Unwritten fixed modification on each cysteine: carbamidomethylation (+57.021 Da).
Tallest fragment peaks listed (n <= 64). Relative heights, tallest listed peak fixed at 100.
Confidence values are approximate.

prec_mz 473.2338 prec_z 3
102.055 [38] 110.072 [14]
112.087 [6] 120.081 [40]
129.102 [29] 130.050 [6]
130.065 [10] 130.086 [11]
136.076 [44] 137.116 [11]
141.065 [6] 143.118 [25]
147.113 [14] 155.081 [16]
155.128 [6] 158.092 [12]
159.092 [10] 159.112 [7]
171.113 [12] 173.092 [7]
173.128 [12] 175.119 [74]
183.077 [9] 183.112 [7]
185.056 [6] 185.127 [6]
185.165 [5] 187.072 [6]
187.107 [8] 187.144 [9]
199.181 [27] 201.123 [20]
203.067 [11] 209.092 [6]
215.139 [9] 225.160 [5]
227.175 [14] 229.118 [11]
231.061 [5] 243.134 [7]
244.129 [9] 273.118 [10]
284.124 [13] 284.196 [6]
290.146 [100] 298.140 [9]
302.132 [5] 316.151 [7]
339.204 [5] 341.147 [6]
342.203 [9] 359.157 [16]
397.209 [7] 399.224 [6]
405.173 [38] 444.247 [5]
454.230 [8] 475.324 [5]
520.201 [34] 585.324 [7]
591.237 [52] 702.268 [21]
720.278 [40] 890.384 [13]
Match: ILDSVGIEADDDR (almost certain, 99%)
Modifications: none; Theoretical neutral mass: 1416.6733 Da; Matched intensity: 66%; Bonds covered: 10 of 12; Protein's organism: Homo sapiens
Peak identities: 175.119 is y1, 290.146 is y2, 405.173 is y3, 520.201 is y4, 591.237 is y5, 720.278 is y6, 890.384 is y8, 227.175 is b2, 342.203 is b3, 585.324 is b6, 158.092 is y1-NH3, 273.118 is y2-NH3, 702.268 is y6-H2O, 199.181 is a2, 143.118 is int(GI-CO), 159.112 is int(SV-CO), 171.113 is int(GI), 185.056 is int(DS-H2O), 187.072 is int(AD), 187.107 is int(SV), 201.123 is int(LD-CO), 203.067 is int(DS), 215.139 is int(IE-CO), 229.118 is int(LD), 231.061 is int(DD), 243.134 is int(IE), 244.129 is int(SVG), 298.140 is int(LDS-H2O), 316.151 is int(LDS), 359.157 is int(DSVG), 399.224 is int(VGIE), 102.055 is immonium E, 112.087 is immonium R-NH3

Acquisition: This sample is of Homo sapiens origin. The sample: material: breast tumour tissue (FFPE) spiked with super-SILAC mix. The protease here was trypsin. Fragmentation | HCD.